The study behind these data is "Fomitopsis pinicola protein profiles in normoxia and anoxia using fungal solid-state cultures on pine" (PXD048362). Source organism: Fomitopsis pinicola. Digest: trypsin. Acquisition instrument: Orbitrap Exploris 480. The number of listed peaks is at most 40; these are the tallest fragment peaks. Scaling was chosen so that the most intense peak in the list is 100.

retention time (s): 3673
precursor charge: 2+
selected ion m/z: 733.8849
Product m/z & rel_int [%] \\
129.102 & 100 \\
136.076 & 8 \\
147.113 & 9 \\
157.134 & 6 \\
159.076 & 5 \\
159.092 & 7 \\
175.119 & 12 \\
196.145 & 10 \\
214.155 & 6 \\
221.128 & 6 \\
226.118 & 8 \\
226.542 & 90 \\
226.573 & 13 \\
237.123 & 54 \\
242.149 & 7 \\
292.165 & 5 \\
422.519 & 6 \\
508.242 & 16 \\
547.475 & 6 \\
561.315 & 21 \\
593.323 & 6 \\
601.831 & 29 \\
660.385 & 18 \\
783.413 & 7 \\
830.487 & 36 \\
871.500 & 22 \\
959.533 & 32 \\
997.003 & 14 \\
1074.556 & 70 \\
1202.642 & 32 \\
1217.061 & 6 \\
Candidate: TYKDEGLVSLWR [almost certain]
Precursor mass error: -0.9 ppm; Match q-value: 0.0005; Observed mass: 1465.755 Da; Residues the ladder does not order: T1-Y2, G6-L7, S9-W11
Marked peaks:
136.076 imm(Y)
159.092 imm(W)
175.119 y1
237.123 a2
292.165 internal YK
508.242 b4
561.315 y4
593.323 y10-NH3++
601.831 y10++
660.385 y5
830.487 y7
959.533 y8
1074.556 y9
1202.642 y10